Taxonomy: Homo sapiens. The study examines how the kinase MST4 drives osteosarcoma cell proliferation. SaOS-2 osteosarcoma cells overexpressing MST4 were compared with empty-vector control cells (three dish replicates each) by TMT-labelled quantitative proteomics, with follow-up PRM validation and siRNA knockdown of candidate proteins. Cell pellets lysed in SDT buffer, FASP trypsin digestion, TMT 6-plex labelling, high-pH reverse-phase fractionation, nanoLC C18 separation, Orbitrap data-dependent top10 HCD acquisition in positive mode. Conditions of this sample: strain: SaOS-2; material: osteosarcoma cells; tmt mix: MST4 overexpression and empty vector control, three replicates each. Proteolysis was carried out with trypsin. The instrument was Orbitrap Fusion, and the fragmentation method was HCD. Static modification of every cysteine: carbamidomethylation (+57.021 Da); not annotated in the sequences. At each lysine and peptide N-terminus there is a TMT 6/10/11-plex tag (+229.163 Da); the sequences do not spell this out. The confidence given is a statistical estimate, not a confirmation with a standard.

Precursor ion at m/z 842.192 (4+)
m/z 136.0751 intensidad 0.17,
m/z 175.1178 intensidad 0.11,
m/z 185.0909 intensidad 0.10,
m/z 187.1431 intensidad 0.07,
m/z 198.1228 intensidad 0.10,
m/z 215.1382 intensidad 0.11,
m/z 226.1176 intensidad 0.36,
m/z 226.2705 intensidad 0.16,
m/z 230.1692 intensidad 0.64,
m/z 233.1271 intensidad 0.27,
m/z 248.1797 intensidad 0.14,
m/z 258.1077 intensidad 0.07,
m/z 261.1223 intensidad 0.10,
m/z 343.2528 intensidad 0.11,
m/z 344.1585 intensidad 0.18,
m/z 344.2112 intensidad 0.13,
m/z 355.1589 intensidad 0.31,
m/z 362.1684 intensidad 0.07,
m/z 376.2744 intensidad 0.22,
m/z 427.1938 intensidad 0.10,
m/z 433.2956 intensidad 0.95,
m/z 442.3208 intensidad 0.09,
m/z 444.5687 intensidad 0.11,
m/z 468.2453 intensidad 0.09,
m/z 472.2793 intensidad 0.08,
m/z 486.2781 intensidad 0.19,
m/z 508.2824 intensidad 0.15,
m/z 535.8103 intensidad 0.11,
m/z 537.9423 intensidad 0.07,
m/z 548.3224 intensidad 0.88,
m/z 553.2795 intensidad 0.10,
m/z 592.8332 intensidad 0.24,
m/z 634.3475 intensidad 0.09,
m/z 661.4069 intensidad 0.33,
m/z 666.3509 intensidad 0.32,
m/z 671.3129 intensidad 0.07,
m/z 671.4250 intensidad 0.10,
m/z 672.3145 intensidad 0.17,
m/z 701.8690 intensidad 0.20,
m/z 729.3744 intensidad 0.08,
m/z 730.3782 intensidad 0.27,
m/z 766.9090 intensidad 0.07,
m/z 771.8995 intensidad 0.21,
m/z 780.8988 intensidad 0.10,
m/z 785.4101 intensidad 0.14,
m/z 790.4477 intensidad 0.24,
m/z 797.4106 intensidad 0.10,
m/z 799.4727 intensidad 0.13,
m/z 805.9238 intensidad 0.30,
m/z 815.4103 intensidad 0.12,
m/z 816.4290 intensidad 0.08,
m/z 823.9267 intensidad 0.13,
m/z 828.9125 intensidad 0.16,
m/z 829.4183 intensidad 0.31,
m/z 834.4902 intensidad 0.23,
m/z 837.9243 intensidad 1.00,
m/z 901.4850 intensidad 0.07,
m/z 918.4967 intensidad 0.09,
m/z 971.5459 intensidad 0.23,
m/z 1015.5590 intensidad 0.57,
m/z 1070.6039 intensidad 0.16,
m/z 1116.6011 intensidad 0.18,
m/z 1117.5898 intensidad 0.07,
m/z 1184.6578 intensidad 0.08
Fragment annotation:
837.9243 b13 2+
433.2956 y2
548.3224 y3
230.1692 tag ion
1015.5590 y7
226.1176 internal-PQ
661.4069 y4
666.3509 b9 2+
355.1589 internal-PQE
829.4183 b13-NH3 2+
233.1271 internal-PY-CO
730.3782 b11 2+
790.4477 y5
592.8332 b8 2+
834.4902 b5
971.5459 b6
376.2744 y1
771.8995 b12-H2O 2+
701.8690 b10 2+
486.2781 b6 2+
344.1585 internal-PYT-H2O
1116.6011 y8
136.0751 immonium Y
828.9125 b13-H2O 2+
508.2824 y7 2+
215.1382 internal-TI
343.2528 b1
535.8103 b7 2+
780.8988 b12 2+
671.4250 b4
261.1223 internal-PY
198.1228 internal-PQ-CO
442.3208 b2
468.2453 internal-PQEI
1184.6578 b8
362.1684 internal-PYT
187.1431 internal-TI-CO
258.1077 internal-QE
901.4850 y6-NH3
Possible identities: {"IVQTYHVNM[Oxidation]AGTNPYTTITPQEIN[Deamidated]GK": 0.99}
Matched intensity: 78%; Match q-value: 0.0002; Source protein: Alpha-actinin-1 (ACTN1, P12814); Position in protein: 578-603; Neutral mass: 3364.739 Da; Order not shown by the fragments: Q3-T4, P14-I18, P20-Q21